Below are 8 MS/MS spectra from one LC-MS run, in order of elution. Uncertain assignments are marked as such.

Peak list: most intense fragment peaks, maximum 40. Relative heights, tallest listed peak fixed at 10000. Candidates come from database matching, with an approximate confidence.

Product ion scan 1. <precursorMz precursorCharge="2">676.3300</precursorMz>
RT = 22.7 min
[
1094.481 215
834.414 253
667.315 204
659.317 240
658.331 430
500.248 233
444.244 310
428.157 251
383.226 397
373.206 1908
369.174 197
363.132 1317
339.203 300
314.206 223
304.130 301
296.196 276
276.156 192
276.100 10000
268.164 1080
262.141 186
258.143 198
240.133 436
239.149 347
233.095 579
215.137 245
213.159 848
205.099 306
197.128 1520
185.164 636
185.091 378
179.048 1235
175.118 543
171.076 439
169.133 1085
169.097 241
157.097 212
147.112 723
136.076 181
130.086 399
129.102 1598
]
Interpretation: QKEMLQAQMDK with an M+2 precursor
How sure: 0.55
Alternatives: none of these 0.45
Measured neutral mass: 1350.645 Da (M+2 peak)
Peak annotations: y1-H2O (129.102), y1-NH3 (130.086), y1 (147.112), b2-H2O (239.149), b2-NH3 (240.133), y2 (262.141), b3-NH3 (369.174)

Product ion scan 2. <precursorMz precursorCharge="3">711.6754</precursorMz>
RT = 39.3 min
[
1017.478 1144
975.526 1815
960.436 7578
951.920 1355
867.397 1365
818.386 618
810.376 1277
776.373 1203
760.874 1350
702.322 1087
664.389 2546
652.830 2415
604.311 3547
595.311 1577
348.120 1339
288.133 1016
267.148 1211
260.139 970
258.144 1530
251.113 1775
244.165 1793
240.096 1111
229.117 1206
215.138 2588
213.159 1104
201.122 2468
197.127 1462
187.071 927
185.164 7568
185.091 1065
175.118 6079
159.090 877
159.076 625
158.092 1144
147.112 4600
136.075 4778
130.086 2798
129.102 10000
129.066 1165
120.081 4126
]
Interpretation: VIGENAEDDRKEC[Carbamidomethyl]WVVGR with an M+1 precursor
How sure: 0.90
Mods: carbamidomethylation on C13; Matched intensity: 36%; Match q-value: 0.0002; Measured neutral mass: 2132.004 Da (M+1 peak)
Peak annotations: y1-NH3 (158.092), imm W (159.090), y1 (175.118), a2 (185.164), b2 (213.159), y9^2+ (595.311), y10^2+ (652.830), y6 (776.373), y13^2+ (810.376), y14^2+ (867.397), y16-NH3^2+ (951.920), y16^2+ (960.436)

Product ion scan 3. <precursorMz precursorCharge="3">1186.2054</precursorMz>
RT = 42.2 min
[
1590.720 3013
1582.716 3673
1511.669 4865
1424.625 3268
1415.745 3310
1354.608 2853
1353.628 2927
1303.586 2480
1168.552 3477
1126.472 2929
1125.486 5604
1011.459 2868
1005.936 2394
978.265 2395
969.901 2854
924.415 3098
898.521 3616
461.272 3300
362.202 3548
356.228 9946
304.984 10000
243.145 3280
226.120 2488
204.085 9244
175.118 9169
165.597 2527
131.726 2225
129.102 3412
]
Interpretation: NKLPEPEHQDSAENPSQAASADLNSGGGSSFEQR with an M+2 precursor
How sure: 0.85
Alternatives: none of these 0.15
Mods: none; Matched intensity: 45%; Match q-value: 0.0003; Measured neutral mass: 3555.594 Da (M+2 peak)
Peak annotations: y1 (175.118), b2-NH3 (226.120), b2 (243.145), b3 (356.228), y9 (924.415), y10 (1011.459), y11 (1125.486), y13 (1353.628), y14 (1424.625), y15 (1511.669), y16 (1582.716)

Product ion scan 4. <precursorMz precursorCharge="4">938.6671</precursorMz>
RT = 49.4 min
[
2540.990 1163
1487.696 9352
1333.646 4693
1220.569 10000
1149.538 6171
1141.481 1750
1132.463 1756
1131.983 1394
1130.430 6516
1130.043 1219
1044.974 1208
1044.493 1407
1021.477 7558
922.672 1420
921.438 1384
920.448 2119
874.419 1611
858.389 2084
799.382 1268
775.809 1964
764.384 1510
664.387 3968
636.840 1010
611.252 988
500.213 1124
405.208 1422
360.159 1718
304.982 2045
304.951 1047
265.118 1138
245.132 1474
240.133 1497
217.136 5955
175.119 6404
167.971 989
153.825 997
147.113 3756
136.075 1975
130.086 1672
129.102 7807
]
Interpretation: MLDAC[Carbamidomethyl]AHSEDPEHGISGEVSSAHLAQGSQEAC[Carbamidomethyl]ITR with an M+1 precursor
How sure: 0.90
Mods: carbamidomethylation on C5 and carbamidomethylation on C32; Matched intensity: 50%; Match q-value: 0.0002; Measured neutral mass: 3750.639 Da (M+1 peak)
Peak annotations: y1 (175.119), a2 (217.136), b2 (245.132), b3 (360.159), b14^2+ (775.809), y25^3+ (874.419), y9 (1021.477), y20^2+ (1044.493), b10 (1130.430), b22-H2O^2+ (1131.983), y10 (1149.538), y11 (1220.569), y12 (1333.646)

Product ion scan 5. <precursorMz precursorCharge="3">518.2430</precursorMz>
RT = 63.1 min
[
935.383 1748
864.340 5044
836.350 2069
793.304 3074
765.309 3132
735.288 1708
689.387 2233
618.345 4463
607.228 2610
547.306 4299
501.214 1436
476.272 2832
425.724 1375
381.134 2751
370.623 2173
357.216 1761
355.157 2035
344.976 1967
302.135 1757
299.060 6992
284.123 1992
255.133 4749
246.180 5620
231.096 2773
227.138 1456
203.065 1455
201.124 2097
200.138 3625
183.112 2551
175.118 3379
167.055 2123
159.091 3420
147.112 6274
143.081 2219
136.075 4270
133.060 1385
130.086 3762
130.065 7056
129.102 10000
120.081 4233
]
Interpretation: NLEPEWAAAATEVK and an aluminium ion in place of three protons (+23.958 Da), position not fixed by the fragments
How sure: 0.90
Measured neutral mass: 1551.707 Da
Peak annotations: y1-H2O (129.102), y1-NH3 (130.086), int AA (143.081), y1 (147.112), imm W (159.091), a2 (200.138), int TE (231.096), y2 (246.180), int ATE-H2O (284.123), int ATE (302.135), y3-H2O (357.216), b3 (381.134), y4 (476.272), y5 (547.306), b5 (607.228), y6 (618.345), y7 (689.387), a6 (765.309), b6 (793.304), a7 (836.350), b7 (864.340), b8 (935.383)

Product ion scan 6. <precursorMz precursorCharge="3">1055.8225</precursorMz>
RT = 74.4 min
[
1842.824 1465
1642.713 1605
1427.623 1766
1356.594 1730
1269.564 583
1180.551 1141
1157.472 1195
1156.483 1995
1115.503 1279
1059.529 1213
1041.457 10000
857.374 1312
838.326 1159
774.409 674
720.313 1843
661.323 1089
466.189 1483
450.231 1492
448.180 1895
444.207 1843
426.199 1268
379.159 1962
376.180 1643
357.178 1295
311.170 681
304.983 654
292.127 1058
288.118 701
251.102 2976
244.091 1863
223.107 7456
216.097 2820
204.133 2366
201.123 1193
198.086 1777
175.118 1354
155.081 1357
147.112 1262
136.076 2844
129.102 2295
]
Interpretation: SYQSLDQLSAEVSLSQASLDPSHSQEGDGK with an M+2 precursor
How sure: 0.98
Mods: none; Matched intensity: 79%; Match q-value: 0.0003; Measured neutral mass: 3164.446 Da (M+2 peak)
Peak annotations: y1-H2O (129.102), imm Y (136.076), y1 (147.112), int QS-H2O (198.086), int SL (201.123), y2 (204.133), int QS (216.097), a2 (223.107), int DQ (244.091), b2 (251.102), int SAE (288.118), int YQ (292.127), y4 (376.180), b3 (379.159), int QSLD (444.207), b4-H2O (448.180), b4 (466.189), y7 (720.313), y8 (857.374), y10 (1041.457), y11 (1156.483), y12 (1269.564), y13 (1356.594), y14 (1427.623), y16 (1642.713), y18 (1842.824)

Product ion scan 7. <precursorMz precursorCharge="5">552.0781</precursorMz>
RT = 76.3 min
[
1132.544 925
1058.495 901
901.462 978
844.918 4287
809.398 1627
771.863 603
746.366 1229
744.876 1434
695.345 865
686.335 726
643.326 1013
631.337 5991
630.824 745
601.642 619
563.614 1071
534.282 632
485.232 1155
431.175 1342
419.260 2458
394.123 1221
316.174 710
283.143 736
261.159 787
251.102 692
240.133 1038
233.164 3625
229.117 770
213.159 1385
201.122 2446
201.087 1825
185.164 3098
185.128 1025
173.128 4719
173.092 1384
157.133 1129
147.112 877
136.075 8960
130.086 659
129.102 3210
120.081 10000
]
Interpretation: AELGLNEHHQNEVINYMRFARSK
How sure: 0.35
Alternatives: none of these 0.65
Measured neutral mass: 2755.354 Da
Peak annotations: imm F (120.081), y1-H2O (129.102), y1-NH3 (130.086), imm Y (136.075), y1 (147.112), a2 (173.092), b2 (201.087)

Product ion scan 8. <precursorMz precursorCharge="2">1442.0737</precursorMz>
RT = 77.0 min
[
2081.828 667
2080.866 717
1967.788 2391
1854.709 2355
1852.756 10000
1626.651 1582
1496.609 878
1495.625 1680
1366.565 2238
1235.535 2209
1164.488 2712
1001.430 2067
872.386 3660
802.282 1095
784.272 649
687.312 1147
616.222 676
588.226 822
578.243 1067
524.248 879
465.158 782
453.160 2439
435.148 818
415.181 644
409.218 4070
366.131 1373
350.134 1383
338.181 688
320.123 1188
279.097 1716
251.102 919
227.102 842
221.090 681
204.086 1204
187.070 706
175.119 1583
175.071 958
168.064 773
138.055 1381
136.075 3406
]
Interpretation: SSYDYGELDPEMEMAYEGQYDAYR with an M+1 precursor
How sure: 0.99
Mods: none; Matched intensity: 88%; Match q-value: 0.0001; Measured neutral mass: 2882.133 Da (M+1 peak)
Peak annotations: imm Y (136.075), b2 (175.071), y1 (175.119), int GE (187.070), int YG (221.090), int PE (227.102), int SY (251.102), int YD (279.097), b3-H2O (320.123), y2 (338.181), int YGE (350.134), int SYD (366.131), y3 (409.218), int GELD (415.181), b4-H2O (435.148), b4 (453.160), int DYGE (465.158), y4 (524.248), a5 (588.226), b5 (616.222), y5 (687.312), b7-H2O (784.272), b7 (802.282), y7 (872.386), y8 (1001.430), y9 (1164.488), y10 (1235.535), y11 (1366.565), y12 (1495.625), y13 (1626.651), y15 (1852.756), y16 (1967.788), y17 (2080.866)

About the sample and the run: The sample was sourced from Mus musculus. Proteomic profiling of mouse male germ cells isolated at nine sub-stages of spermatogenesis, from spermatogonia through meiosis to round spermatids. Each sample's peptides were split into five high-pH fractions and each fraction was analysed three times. Recorded for this sample: material: male germ cells; fraction: fraction 1. Peptides were generated by digestion with trypsin. Fragmentation: HCD; instrument: Q Exactive HF.